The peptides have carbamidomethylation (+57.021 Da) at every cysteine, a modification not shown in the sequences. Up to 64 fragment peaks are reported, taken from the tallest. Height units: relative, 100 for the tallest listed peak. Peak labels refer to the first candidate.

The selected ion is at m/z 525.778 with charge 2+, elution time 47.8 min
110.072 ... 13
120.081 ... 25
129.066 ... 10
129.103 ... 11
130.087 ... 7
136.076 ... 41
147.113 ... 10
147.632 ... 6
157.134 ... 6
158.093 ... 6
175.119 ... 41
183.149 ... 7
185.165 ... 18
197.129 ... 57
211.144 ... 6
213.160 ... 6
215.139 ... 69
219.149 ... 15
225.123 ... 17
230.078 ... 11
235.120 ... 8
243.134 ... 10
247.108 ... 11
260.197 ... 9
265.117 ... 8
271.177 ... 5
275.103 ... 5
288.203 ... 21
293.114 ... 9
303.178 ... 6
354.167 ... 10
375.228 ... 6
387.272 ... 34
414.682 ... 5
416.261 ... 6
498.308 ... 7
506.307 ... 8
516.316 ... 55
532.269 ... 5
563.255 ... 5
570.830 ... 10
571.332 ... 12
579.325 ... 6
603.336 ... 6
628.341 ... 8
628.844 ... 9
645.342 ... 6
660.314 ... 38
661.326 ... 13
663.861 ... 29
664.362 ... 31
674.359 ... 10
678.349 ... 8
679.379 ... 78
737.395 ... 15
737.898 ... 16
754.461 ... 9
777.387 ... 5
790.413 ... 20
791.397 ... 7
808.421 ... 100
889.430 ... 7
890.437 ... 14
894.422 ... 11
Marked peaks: Imm-Y at 136.08, y1-NH3 at 158.09, y1 at 175.12, internal VI-CO at 185.17, internal VI at 213.16, a2 at 215.14, b2-H2O at 225.12, b2 at 243.13, internal EY-CO at 265.12, y2-NH3 at 271.18, internal EY-H2O at 275.10, y2 at 288.20, internal EY at 293.11, b3-H2O at 354.17, y3 at 387.27, y4-H2O at 498.31, y4 at 516.32, y5 at 679.38, y6-H2O at 790.41, y6-NH3 at 791.40, y6 at 808.42
Match: EIEYEVIR
Conf.: 99%
Alternatives: none found
Modified residues: none
Chemical formula: C47H75N11O16
Cleavages seen: 6 of 7
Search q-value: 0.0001
Observed mass: 1049.541 Da

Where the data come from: The sample was prepared from Moorella thermoacetica ATCC 39073. Recorded for this sample: strain: ATCC 39073. Proteolysis was carried out with trypsin. Data were collected with HCD fragmentation on Orbitrap Fusion Lumos.